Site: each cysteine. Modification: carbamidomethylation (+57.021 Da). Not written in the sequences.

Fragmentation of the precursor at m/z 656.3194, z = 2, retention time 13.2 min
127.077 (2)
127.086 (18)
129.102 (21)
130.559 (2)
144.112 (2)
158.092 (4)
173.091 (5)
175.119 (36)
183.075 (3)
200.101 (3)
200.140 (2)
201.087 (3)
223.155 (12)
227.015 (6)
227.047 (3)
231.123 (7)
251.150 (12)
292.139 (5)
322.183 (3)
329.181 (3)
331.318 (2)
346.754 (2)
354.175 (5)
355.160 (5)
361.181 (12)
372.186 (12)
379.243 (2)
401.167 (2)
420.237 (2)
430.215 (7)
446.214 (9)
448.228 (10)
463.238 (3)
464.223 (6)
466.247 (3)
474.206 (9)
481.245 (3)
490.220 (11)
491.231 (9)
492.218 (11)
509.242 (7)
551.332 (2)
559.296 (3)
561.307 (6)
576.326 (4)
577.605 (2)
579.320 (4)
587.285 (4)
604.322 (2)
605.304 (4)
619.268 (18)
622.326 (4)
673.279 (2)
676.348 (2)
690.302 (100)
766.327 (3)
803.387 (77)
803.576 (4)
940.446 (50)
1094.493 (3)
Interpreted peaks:
175.119	y1 +R
361.181	y3 +AD
490.220	y4 +E
619.268	y5 +E
690.302	y6 +A
803.387	y7 +I
940.446	y8 +H
201.087	b2 +EA
372.186	b3 +K[Carbamyl]
509.242	b4 +H
622.326	b5 +I
158.092	y1-NH3
673.279	y6-NH3
183.075	b2-H2O
354.175	b3-H2O
355.160	b3-NH3
491.231	b4-H2O
492.218	b4-NH3
604.322	b5-H2O
605.304	b5-NH3
173.091	a2
223.155	HI-CO internal
251.150	HI internal
322.183	HIA internal
401.167	AEEA internal
Match: EAK[Carbamyl]HIAEEADR
Estimated confidence: fairly high
PTMs: carbamylation on K3; Formula: C53H86N18O21; Error: +2.1 ppm; Explained intensity: 71%; Bond coverage: 8 of 10; Neutral mass: 1310.624 Da

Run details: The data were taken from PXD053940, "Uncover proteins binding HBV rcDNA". Organism: Homo sapiens. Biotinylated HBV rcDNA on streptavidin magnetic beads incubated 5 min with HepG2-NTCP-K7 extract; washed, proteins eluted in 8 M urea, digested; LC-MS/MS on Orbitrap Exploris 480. Sample details: strain: HepG2-NTCP-K7; material: cell extract; time: 5 min; extract: streptavidin bead pull-down, urea elution. Protein cleavage by trypsin. How were the spectra acquired? On Orbitrap Exploris 480, using HCD.